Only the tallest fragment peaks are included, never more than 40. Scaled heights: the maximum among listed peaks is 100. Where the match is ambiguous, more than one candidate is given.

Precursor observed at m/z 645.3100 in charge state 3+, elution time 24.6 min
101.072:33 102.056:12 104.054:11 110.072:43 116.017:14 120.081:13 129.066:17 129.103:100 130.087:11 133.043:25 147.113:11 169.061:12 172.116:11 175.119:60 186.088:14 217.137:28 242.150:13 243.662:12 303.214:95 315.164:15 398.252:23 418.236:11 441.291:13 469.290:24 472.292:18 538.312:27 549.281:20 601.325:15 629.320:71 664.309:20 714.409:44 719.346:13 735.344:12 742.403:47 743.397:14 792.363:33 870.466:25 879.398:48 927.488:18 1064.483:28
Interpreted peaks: 175.119 = y1, 303.214 = y2, 418.236 = y3, 549.281 = y4, 664.309 = y5, 735.344 = y6, 792.363 = y7, 879.398 = y8, 1064.483 = y10, 398.252 = b3, 469.290 = b4, 629.320 = b5, 315.164 = b5++, 742.403 = b6, 870.466 = b7, 927.488 = b8, 441.291 = a4, 601.325 = a5, 714.409 = a6, 129.066 = internal-GA, 186.088 = internal-QG, 242.150 = internal-LQ, 101.072 = immonium Q, 104.054 = immonium M, 133.043 = immonium C(cam)
Likeliest peptide: RLQAC[Carbamidomethyl]LQGQSGADMDKR 90%
Modifications: carbamidomethylation on C5; Calculated mass: 1932.9258 Da; Mass error: -9.1 ppm; Matched intensity: 68%; Bonds covered: 14 of 16

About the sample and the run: The sample analysed here came from Homo sapiens. Sample details: material: peripheral blood mononuclear cells; treatment: untreated control; extract: cytoplasmic proteins; method: LC-MS/MS, Q Exactive. Peptides were produced with trypsin as the protease. Tandem mass spectra were obtained by HCD.